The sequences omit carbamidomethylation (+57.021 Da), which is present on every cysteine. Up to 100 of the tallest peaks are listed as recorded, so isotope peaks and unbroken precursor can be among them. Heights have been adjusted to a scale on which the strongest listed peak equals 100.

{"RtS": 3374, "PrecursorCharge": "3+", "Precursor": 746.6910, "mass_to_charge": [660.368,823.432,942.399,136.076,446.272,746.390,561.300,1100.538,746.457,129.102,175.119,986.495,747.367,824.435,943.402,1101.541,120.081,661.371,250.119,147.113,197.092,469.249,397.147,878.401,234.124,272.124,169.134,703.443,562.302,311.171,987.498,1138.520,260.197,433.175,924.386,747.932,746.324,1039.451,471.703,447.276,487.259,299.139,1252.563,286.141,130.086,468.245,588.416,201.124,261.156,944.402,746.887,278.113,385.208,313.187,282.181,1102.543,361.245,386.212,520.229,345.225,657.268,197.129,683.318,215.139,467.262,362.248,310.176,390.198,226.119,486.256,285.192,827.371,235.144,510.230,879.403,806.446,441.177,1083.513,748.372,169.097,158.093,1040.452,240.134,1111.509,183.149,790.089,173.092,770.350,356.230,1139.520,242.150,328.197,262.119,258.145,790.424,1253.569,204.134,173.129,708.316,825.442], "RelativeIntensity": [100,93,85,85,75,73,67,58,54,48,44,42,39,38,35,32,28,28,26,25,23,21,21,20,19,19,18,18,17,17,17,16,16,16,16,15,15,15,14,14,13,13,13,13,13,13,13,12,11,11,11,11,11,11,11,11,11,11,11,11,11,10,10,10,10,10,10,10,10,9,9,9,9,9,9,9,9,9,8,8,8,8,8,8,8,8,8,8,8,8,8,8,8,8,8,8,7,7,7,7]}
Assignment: DGLM[Oxidation]IHSGDPVNYYVDTAVR - 0.99
PTMs: oxidation on M4 | Precursor mass error: +4.0 ppm | Intensity explained: 61% | Bond coverage: 15 of 19 | Source protein: Small ribosomal subunit protein uS3 (RPS3, P23396) | Residues the ladder does not order: D1-L3, I5-H6, A18-V19
Assignments: Y immonium 136.076 | y1-NH3 158.093 | internal PV-CO 169.134 | internal TA 173.092 | y1 175.119 | internal PV 197.129 | internal NY-CO 250.119 | a3 258.145 | internal NY 278.113 | b3 286.141 | internal PVN 311.171 | y3-NH3 328.197 | y3 345.225 | internal HSGD 397.147 | b4 433.175 | internal NYY 441.177 | y4 446.272 | y4 M+1 447.276 | b9^2+ 471.703 | b10^2+ 520.229 | y5 561.300 | y5 M+1 562.302 | y6 660.368 | y6 M+1 661.371 | b6 683.318 | b13^2+ 708.316 | b7 770.350 | y7 823.432 | y7 M+1 824.435 | y7 M+2 825.442 | b8 827.371 | b9-CH4SO 878.401 | b9-CH4SO M+1 879.403 | b9-H2O 924.386 | b9 942.399 | b9 M+1 943.402 | b9 M+2 944.402 | y8 986.495 | y8 M+1 987.498 | b10 1039.451 | b10 M+1 1040.452 | y9-NH3 1083.513 | y9 1100.538 | y9 M+1 1101.541 | y9 M+2 1102.543 | b11 1138.520 | b11 M+1 1139.520 | b12 1252.563 | b12 M+1 1253.569

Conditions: The sample was sourced from Homo sapiens. Experimental condition: clinical group: histologically normal; time: fetal; material: liver; extract: basic reversed-phase peptide fractionation; method: basic reversed-phase fractionation, LTQ Orbitrap Elite; fraction: 07. The fragmentation method was HCD.